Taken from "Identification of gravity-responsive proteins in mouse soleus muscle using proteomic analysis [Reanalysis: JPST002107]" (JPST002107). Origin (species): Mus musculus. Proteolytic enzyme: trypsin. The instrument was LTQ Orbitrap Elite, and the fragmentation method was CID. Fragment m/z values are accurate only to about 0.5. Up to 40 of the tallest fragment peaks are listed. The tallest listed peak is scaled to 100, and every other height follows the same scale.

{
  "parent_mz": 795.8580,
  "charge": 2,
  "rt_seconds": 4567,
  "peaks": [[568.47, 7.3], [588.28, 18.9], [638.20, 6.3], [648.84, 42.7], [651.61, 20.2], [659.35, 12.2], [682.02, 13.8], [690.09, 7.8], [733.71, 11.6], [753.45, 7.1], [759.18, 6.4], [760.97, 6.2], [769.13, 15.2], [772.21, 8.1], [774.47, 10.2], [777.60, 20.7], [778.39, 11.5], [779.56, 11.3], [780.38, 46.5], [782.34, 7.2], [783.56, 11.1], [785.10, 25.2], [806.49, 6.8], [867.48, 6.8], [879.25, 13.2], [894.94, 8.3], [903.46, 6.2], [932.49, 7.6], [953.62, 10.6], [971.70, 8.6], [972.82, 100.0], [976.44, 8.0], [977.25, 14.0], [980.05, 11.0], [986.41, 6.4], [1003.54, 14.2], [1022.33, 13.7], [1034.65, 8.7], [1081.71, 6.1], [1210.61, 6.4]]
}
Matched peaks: 588.28 = y5; 659.35 = y6 +A; 806.49 = y7 +F; 953.62 = y8 +F; 1081.71 = y9 +Q; 1210.61 = y10 +E; 638.20 = b4; 785.10 = b5 +F; 932.49 = b6 +F; 1003.54 = b7 +A; 986.41 = b7-NH3
Proposed peptide: (cam)-C(cam)YEQFFAPIC(cam)AK
Reliability: 0.70
Alternatives: none of these - 0.30